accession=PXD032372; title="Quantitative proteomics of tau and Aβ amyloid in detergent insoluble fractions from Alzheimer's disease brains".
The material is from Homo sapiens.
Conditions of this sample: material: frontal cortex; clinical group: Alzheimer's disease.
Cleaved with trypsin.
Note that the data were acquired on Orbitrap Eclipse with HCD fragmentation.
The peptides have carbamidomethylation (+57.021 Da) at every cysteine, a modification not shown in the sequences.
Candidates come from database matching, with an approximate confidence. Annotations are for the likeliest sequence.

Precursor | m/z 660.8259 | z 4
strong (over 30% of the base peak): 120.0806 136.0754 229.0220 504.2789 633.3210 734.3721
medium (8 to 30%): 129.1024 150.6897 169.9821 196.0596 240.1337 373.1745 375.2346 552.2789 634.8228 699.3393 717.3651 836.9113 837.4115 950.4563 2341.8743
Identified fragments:
- 375.2346: y3 +SLR
- 504.2789: y4 +E
- 633.3210: y5 +E
- 734.3721: y6 +T
- 373.1745: b3 +EKD
- 836.9113: b14^2
- 950.4563: y8-H2O
- 240.1337: b2-H2O
- 120.0806: immonium F
- 136.0754: immonium Y
- 837.4115: b14^2 isotope
Suggested sequence: EKDPFEVDLSHVYLAYTEESLR 0.90
Modified residues: none
Theoretical neutral mass: 2639.2755 Da
Precursor error: -0.4 ppm
Explained intensity: 64%
Cleavages seen: 6 of 21
Source protein: Kinesin-like protein KIF3A (KIF3A, Q9Y496)
Location: 640-661
Organism: Homo sapiens
Neutral mass: 2639.274 Da